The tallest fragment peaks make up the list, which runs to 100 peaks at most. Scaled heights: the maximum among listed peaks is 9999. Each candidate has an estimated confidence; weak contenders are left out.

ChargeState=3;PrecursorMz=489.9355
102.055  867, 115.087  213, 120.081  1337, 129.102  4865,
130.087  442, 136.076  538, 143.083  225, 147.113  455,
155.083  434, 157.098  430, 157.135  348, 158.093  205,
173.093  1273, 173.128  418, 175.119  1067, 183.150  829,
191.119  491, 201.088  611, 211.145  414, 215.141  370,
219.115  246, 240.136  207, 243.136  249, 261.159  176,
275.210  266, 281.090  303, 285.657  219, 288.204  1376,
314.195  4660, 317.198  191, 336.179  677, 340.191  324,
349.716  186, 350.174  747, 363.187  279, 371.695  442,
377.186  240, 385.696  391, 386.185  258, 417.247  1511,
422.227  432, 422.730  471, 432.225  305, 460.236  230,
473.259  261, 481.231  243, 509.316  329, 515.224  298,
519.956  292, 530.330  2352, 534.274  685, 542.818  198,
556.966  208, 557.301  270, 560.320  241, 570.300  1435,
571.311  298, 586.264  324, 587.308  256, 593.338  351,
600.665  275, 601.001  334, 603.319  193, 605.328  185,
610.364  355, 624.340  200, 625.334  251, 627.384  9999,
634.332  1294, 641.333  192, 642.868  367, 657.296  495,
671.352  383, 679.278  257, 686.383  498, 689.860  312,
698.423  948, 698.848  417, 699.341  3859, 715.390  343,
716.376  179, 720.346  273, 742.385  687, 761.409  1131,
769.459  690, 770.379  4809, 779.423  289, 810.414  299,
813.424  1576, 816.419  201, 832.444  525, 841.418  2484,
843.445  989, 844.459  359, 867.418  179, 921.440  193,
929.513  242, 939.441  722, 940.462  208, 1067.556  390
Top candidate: AIRNDEAAPLELR
Posterior probability: 0.99
Modifications: none; Chemical formula: C62H106N20O21; Calculated mass: 1466.7841 Da; Bond coverage: 8 of 12; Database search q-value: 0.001; Taxon: Methanococcus maripaludis; Cleavage: one end was not made by the enzyme
What each peak is: E immonium (102.055), internal-AA-28 (115.087), internal-AA (143.083), a2 (157.135), y1-17 (158.093), internal-EA-28 (173.093), y1 (175.119), internal-PL-28 (183.150), internal-EA (201.088), internal-PL (211.145), internal-LE-28 (215.141), internal-AAP (240.136), internal-LE (243.136), b5^2 (285.657), y2 (288.204), y5^2 (314.195), y6^2 (349.716), b6^2 (350.174), b7-17^2 (377.186), b7^2 (385.696), y3 (417.247), internal-RNDE (515.224), y4 (530.330), b5 (570.300), y5-17 (610.364), y5 (627.384), a6 (671.352), y6 (698.423), b6 (699.341), a7 (742.385), y7 (769.459), b7 (770.379), a8 (813.424), b8 (841.418), b9-17 (921.440)

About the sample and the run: The study covers Nitratidesulfovibrio vulgaris str. Hildenborough and Methanococcus maripaludis S2. Conditions of this sample: treatment: monoculture; material: whole cells; medium: CCMA medium, anaerobic, 37 °C; time: stationary phase. Proteolysis: trypsin. Precursors were fragmented using HCD; instrument: Orbitrap Exploris 480.